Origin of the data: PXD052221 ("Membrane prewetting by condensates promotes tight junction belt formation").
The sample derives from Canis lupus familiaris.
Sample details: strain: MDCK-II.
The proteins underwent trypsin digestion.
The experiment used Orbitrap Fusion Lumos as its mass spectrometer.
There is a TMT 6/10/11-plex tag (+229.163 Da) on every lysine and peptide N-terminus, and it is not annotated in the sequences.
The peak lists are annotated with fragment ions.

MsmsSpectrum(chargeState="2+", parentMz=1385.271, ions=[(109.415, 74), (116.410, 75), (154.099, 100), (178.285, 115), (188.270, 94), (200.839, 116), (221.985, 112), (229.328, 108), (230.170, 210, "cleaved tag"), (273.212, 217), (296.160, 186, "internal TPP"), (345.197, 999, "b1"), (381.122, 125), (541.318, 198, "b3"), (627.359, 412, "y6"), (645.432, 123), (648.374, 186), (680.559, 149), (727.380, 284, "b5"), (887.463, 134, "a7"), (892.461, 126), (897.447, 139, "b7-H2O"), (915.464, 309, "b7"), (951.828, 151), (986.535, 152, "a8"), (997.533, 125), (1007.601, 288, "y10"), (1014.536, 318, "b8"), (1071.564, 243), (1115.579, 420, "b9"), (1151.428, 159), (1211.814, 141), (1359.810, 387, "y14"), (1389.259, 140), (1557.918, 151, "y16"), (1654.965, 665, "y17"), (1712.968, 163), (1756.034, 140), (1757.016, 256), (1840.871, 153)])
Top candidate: DPVGETSVTPPTPAALPVALPAVANR
Probability correct: 90%
Modifications: only the fixed ones | Chemical formula: C121[13C]4H206N31[15N]O38 | Calculated monoisotopic mass: 2768.5275 Da | Matched intensity: 61% | Bond coverage: 10 of 25 | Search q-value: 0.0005 | Observed mass: 2768.527 Da | Order not fixed by the main ion series: P2-V3, G4-E5, T6-S7, P11-T12, P13-L16, P17-L20, P21-R26